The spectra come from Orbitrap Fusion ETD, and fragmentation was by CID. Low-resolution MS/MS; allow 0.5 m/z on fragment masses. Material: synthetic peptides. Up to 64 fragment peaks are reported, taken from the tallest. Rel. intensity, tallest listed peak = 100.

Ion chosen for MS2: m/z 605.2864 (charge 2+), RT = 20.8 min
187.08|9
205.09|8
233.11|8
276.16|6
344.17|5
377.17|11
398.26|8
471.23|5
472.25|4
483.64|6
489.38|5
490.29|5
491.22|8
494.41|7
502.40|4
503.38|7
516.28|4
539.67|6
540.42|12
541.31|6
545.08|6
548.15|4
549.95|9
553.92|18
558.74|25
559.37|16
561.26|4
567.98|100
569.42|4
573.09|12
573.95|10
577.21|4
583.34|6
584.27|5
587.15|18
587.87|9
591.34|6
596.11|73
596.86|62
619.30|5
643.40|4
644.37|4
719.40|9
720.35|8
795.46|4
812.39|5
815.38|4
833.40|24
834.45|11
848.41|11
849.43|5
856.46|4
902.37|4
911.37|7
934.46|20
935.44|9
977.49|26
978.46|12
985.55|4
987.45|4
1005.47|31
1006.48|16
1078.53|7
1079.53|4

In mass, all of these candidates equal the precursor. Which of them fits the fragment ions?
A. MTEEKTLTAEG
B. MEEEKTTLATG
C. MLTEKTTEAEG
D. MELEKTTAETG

A, peptide MTEEKTLTAEG. Matched b and y fragment ions: 20 for A, 4 for B, 9 for C and 6 for D.

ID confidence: confident, 99%
Matched peaks: y2-H2O at 187.08 | y2 or a2 at 205.09 | b2 at 233.11 | y3 at 276.16 | b3-H2O at 344.17 | y4 at 377.17 | y9++ at 489.38 | y5 at 490.29 | b4 at 491.22 | b10++ at 567.98 | y6 at 591.34 | precursor-H2O++ at 596.11 | b5 at 619.30 | y7 at 719.40 | b6 at 720.35 | b7-H2O at 815.38 | b7 at 833.40 | b7 isotope at 834.45 | y8 at 848.41 | y8 isotope at 849.43 | b8 at 934.46 | b8 isotope at 935.44 | y9 at 977.49 | y9 isotope at 978.46 | b9-H2O at 987.45 | b9 at 1005.47 | b9 isotope at 1006.48 | y10 at 1078.53 | y10 isotope at 1079.53